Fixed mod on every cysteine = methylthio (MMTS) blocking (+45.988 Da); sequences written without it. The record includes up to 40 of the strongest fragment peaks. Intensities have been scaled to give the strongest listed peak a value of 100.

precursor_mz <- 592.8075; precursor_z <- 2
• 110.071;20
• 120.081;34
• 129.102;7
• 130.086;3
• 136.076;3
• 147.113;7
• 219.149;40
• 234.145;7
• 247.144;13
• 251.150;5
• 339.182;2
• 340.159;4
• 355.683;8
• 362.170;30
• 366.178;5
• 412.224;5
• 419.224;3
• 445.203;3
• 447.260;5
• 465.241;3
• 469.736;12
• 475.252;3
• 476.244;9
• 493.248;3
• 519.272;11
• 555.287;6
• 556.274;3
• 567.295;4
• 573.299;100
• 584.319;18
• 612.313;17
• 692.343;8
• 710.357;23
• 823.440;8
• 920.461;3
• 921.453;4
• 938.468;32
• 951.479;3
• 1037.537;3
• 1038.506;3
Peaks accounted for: 110.07 (imm. H), 120.08 (imm. F), 129.10 (y1-18), 130.09 (y1-17), 147.11 (y1), 219.15 (a2), 234.15 (y2), 247.14 (b2), 251.15 (int(LH)), 340.16 (int(PGGQ)), 355.68 (y7^2+), 362.17 (b3), 366.18 (int(DLH)), 412.22 (y8^2+), 419.22 (y4), 447.26 (a4), 469.74 (y9^2+), 475.25 (b4), 476.24 (y5), 519.27 (y10^2+), 555.29 (y6-18), 556.27 (y6-17), 573.30 (y6), 584.32 (a5), 612.31 (b5), 692.34 (y7-18), 710.36 (y7), 823.44 (y8), 920.46 (y9-18), 938.47 (y9), 1037.54 (y10), 1038.51 (b10)
Possible peptides:
1. FVDLHPGGQSK: 99%
Calculated monoisotopic mass: 1183.5986 Da | Explained intensity: 95% | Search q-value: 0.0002 | From protein: Sulfite oxidase, mitochondrial (Suox, Q07116) | Species: Rattus norvegicus | Observed mass: 1183.600 Da

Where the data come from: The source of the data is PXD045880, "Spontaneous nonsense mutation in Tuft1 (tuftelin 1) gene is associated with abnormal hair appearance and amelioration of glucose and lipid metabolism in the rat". Material from Rattus norvegicus was analysed. Sample conditions: strain: BXH6 recombinant inbred; material: liver; genotype: Tuft1 nonsense mutant. Proteolysis: trypsin. Spectra were recorded on Orbitrap Exploris 480 using HCD fragmentation.